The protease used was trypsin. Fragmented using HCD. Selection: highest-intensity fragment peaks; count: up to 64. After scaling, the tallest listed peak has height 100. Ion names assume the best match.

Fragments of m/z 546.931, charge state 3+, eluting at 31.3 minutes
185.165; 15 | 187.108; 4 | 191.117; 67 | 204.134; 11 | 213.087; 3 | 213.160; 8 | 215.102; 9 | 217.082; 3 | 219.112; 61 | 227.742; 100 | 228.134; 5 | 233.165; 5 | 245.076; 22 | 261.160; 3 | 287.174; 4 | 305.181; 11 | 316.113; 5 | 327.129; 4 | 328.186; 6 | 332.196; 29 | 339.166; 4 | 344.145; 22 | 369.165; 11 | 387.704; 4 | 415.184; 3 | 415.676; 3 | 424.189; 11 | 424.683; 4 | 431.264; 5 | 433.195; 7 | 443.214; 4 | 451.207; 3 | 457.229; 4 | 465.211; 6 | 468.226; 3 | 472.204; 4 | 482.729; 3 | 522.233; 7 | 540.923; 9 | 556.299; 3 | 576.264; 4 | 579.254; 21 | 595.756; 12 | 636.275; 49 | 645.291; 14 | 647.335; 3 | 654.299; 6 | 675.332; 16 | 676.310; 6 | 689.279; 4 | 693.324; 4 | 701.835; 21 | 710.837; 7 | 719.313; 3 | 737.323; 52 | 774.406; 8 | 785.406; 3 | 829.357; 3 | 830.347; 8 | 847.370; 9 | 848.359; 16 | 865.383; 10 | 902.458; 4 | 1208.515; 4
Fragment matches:
- 185.165: int. LV-28
- 187.108: y2-17
- 191.117: a2
- 204.134: y2
- 213.160: int. LV
- 215.102: int. VD
- 217.082: int. DE-28
- 219.112: b2
- 228.134: int. VQ
- 233.165: int. FL-28
- 245.076: int. DE
- 261.160: int. FL
- 287.174: y3-18
- 305.181: y3
- 328.186: int. LVD
- 332.196: b3
- 344.145: int. VDE
- 369.165: y8^2
- 424.189: y9-18^2
- 424.683: y9-17^2
- 431.264: b4
- 433.195: y9^2
- 443.214: int. VDEV
- 457.229: int. LVDE
- 465.211: y4
- 472.204: int. DEVQ
- 482.729: y10^2
- 522.233: y5
- 540.923: precursor-18^3
- 579.254: y6
- 595.756: y12-18^2
- 636.275: y7
- 645.291: y13-18^2
- 647.335: a6
- 654.299: y13^2
- 675.332: b6
- 701.835: y14-18^2
- 710.837: y14^2
- 719.313: y8-18
- 737.323: y8
- 774.406: b7
- 847.370: y9-18
- 848.359: y9-17
- 865.383: y9
- 902.458: b8
- 1208.515: y12
Best candidate: AFLVDEVQTGGGC(+57.02)TGK (prob. 99%)
Monoisotopic mass: 1637.7719 Da
Explained intensity: 79%
Cleavages seen: 12 of 15
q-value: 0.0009
Precursor neutral mass: 1637.771 Da
Specificity: one end was not made by the enzyme
Stretches of unproven order: A1-F2, D5-E6, G15-K16